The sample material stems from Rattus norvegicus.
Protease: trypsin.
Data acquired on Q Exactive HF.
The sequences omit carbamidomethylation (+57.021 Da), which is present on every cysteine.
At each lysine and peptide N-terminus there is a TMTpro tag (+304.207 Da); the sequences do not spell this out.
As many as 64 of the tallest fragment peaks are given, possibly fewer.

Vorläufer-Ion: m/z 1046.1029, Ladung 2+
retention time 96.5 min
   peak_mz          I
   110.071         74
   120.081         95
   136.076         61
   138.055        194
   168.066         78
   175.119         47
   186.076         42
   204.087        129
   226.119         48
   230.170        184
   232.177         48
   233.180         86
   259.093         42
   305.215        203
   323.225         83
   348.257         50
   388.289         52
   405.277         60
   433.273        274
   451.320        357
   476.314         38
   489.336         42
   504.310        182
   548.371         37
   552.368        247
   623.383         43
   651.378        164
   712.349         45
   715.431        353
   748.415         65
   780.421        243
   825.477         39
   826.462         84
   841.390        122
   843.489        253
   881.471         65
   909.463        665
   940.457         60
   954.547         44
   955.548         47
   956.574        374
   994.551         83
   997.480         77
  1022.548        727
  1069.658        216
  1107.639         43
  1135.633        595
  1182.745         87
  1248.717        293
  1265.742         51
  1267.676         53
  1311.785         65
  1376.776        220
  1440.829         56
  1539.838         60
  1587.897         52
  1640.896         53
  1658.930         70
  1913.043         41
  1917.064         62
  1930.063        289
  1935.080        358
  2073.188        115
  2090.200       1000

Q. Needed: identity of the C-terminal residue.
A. Lysine, K.

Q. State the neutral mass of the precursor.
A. 2090.191 Da, the result of (m/z minus 1.00728) times 2.

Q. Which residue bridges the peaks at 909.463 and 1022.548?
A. The match is leucine or isoleucine (L/I): gap 113.085, residue mass 113.084.

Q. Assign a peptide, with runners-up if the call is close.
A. {"QAFEEIILQYTK": "99%"}

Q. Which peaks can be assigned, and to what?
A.
m/z 451.320: y1
m/z 552.368: y2
m/z 715.431: y3
m/z 843.489: y4
m/z 956.574: y5
m/z 1069.658: y6
m/z 1182.745: y7
m/z 1311.785: y8
m/z 1440.829: y9
m/z 1587.897: y10
m/z 1658.930: y11
m/z 433.273: b1
m/z 504.310: b2
m/z 651.378: b3
m/z 780.421: b4
m/z 909.463: b5
m/z 1022.548: b6
m/z 1135.633: b7
m/z 1248.717: b8
m/z 1376.776: b9
m/z 1539.838: b10
m/z 1640.896: b11
m/z 825.477: y4-H2O
m/z 826.462: y4-NH3
m/z 405.277: a1
m/z 476.314: a2
m/z 623.383: a3
m/z 881.471: a5
m/z 994.551: a6
m/z 1107.639: a7
m/z 259.093: EE internal
m/z 120.081: immonium F
m/z 136.076: immonium Y
m/z 305.215: whole tag